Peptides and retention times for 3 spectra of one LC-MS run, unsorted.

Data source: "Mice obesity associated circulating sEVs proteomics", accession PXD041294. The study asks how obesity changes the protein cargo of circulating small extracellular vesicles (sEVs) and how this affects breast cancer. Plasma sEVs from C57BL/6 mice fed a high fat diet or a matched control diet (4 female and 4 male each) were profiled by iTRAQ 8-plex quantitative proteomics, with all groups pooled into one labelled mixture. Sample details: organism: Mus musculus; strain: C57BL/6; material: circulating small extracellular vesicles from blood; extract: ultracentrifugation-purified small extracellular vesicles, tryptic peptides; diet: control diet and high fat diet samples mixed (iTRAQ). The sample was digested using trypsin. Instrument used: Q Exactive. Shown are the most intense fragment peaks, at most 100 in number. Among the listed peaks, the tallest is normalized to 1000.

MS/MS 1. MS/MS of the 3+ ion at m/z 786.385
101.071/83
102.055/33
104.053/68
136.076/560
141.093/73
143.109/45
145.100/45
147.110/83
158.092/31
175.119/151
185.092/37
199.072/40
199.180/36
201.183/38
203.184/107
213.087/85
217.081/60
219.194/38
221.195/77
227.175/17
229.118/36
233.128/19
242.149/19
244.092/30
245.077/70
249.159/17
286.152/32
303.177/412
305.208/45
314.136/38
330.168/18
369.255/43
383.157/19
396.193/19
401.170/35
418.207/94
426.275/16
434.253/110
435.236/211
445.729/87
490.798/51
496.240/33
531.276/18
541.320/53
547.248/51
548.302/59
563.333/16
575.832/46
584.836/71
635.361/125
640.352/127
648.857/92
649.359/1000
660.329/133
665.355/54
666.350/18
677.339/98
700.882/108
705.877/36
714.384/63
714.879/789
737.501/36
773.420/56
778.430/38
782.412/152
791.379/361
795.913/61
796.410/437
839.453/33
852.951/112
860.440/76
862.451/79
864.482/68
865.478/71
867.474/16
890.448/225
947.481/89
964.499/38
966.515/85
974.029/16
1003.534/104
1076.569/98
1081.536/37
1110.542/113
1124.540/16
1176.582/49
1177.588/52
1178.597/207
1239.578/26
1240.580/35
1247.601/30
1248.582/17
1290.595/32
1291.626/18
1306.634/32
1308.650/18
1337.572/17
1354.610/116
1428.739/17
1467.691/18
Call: (itraq8)-ENENVIN(deam)EYSSILEDQR [near certain, 98%]
Annotated peaks: 101.071 = Imm-Q; 102.055 = Imm-E; 136.076 = Imm-Y; 158.092 = y1-17; 175.119 = y1; 199.180 = internal IL-28; 217.081 = internal N(deam)E-28; 227.175 = internal IL; 229.118 = internal IN(deam); 244.092 = internal NE; 245.077 = internal N(deam)E; 286.152 = y2-17; 303.177 = y2; 401.170 = y3-17; 418.207 = y3; 434.253 = b1; 531.276 = b2-17; 547.248 = y4; 548.302 = b2; 660.329 = y5; 677.339 = b3; 773.420 = y6; 791.379 = b4; 860.440 = y7; 862.451 = a5; 890.448 = b5; 947.481 = y8; 1003.534 = b6; 1110.542 = y9; 1239.578 = y10; 1240.580 = y10 isotope; 1247.601 = b8; 1337.572 = y11-17; 1354.610 = y11; 1467.691 = y12
Retention time: 38.2 min

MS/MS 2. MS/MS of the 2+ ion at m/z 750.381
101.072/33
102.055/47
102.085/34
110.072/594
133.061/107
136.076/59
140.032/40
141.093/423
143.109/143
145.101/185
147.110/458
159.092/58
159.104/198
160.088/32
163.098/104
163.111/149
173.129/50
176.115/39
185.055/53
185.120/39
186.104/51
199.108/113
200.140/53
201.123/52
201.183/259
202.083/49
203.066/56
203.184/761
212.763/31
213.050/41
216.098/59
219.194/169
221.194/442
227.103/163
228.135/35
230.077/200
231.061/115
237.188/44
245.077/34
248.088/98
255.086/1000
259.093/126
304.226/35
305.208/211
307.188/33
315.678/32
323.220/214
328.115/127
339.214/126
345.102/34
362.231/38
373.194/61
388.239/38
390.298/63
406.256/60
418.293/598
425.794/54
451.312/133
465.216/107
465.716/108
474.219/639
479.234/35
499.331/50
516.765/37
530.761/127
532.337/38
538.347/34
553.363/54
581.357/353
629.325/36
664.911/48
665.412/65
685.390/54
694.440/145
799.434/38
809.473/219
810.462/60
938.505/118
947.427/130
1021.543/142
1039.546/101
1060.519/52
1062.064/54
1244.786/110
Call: (itraq8)-LYIDETVNDN [near certain, 99%]
Annotated peaks: 102.055 = Imm-E; 133.061 = y1; 136.076 = Imm-Y; 230.077 = y2-18; 231.061 = y2-17; 248.088 = y2; 345.102 = y3-17; 390.298 = a1; 418.293 = b1; 553.363 = a2; 581.357 = b2; 694.440 = b3; 809.473 = b4; 938.505 = b5; 1021.543 = b6-18; 1039.546 = b6
Retention time: 35.7 min

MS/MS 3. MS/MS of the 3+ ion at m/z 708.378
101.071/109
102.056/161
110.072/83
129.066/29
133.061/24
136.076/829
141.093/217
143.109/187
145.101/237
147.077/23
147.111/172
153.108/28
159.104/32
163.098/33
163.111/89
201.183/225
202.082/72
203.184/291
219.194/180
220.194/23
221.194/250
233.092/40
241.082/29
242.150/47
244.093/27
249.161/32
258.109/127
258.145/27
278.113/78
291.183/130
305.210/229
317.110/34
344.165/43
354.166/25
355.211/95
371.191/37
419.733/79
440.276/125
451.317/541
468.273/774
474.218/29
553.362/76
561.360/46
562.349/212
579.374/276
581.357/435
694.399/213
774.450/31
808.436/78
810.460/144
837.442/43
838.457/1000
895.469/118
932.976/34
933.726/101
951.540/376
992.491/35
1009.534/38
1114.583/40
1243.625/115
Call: (itraq8)-YLQEIYNSNN(deam)QK(itraq8) [near certain, 98%]
Annotated peaks: 101.071 = Imm-Q; 102.056 = Imm-E; 136.076 = Imm-Y; 202.082 = internal NS; 242.150 = internal LQ; 244.093 = internal N(deam)Q; 258.109 = internal QE; 278.113 = internal YN; 305.210 = cleaved tag; 317.110 = internal SNN(deam); 371.191 = internal LQE; 440.276 = a1; 451.317 = y1; 468.273 = b1; 553.362 = a2; 561.360 = y2-18; 562.349 = y2-17; 579.374 = y2; 581.357 = b2; 694.399 = y3; 808.436 = y4; 810.460 = a4; 838.457 = b4; 895.469 = y5; 951.540 = b5; 992.491 = y6-17
Retention time: 34.1 min